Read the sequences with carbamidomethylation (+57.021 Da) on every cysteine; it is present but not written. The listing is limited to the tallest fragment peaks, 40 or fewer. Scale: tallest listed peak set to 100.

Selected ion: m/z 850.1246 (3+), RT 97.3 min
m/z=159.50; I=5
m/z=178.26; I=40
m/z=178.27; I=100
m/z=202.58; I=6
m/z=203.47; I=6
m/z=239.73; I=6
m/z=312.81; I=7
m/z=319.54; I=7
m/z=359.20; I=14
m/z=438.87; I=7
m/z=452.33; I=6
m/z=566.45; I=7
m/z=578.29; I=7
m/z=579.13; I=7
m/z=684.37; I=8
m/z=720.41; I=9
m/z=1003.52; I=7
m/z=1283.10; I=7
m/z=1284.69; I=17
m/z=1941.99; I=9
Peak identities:
ion	m/z
y3 +PSR	359.20
y6 +LPD	684.37
y9 +TFA	1003.52
y12 +PAL	1284.69
Putative peptide: VDIEVLPQELQPALTFALPDPSR
Est. probability: 60%

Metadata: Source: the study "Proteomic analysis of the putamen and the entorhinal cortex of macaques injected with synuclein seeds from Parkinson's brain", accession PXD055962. Sample details: organism: Papio (baboon). The proteins underwent trypsin digestion. How were the spectra acquired? On Orbitrap Fusion Lumos, using HCD.